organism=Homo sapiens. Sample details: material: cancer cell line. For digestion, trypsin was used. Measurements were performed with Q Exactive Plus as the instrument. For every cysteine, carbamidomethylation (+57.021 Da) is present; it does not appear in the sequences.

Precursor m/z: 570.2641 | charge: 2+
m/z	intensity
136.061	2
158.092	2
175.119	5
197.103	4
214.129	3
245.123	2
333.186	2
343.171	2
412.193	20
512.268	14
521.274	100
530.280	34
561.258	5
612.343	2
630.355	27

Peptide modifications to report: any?
Yes. Reportable: phosphorylation on S4.

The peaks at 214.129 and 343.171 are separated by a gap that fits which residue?
Delta = 129.042; match: glutamate (E) (residue mass 129.043).

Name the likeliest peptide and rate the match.
GRES[Phospho]PSLASR (confident, 99%)

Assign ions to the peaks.
158.09: y1-NH3
175.12: y1
197.10: b2-NH3
214.13: b2
245.12: y2-NH3
333.19: y3
343.17: b3
412.19: b4-H3PO4
521.27: prec-H3PO4²⁺
561.26: prec-H2O²⁺
612.34: y6-H2O
630.36: y6

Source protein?
Ataxin-2-like protein (ATXN2L, Q8WWM7), residues 336 to 345.

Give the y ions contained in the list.
y1, y3 and y6.

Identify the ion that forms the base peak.
m/z: 521.274 | Ion: prec-H3PO4²⁺ | Description: the whole peptide after loss of phosphoric acid

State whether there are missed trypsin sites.
n = 1; after R2.